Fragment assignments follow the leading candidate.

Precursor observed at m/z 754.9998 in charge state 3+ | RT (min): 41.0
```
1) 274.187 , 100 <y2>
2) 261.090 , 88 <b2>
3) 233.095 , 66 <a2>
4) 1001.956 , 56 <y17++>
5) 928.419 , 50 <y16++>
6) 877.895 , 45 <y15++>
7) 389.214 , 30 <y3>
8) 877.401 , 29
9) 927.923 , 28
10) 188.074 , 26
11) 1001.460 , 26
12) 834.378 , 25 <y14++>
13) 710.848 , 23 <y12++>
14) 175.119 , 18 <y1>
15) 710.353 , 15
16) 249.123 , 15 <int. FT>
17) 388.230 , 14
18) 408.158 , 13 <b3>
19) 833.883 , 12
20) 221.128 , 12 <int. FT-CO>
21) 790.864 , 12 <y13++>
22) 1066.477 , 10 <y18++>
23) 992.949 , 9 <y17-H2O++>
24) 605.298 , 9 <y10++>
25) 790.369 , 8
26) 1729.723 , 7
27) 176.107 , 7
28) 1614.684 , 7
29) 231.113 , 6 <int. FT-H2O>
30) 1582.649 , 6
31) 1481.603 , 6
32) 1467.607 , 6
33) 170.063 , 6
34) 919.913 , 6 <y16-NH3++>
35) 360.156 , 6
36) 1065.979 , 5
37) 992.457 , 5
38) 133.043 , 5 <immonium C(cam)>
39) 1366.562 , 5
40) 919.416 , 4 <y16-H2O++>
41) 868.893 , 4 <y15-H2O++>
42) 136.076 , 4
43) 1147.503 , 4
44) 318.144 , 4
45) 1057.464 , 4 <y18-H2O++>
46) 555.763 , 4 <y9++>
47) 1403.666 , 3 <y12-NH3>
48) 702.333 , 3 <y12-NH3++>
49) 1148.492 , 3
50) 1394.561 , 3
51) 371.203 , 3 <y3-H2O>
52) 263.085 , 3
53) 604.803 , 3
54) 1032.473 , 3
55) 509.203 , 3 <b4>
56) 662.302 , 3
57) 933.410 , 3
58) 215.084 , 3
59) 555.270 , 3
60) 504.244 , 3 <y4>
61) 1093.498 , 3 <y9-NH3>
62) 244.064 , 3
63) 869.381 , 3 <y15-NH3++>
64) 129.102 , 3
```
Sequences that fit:
1. MEFTSSC[Carbamidomethyl]PNVSERSFDN[Deamidated]VR - 0.98
Cleavages seen: 13 of 18 | From protein: Beta-crystallin A3 (CRYBA1, P05813) | Residues: 46-64 | Protein's organism: Homo sapiens | Precursor neutral mass: 2261.978 Da | Residues whose order the peaks leave open: P8-N9, S11-F15

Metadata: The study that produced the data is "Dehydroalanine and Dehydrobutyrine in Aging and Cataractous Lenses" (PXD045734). The sample was sourced from Homo sapiens. Experimental condition: material: lens fiber cells; extract: urea-insoluble fraction; lens region: cortex. The peptides come from proteins digested with trypsin. The spectra come from Q Exactive, and fragmentation was by HCD.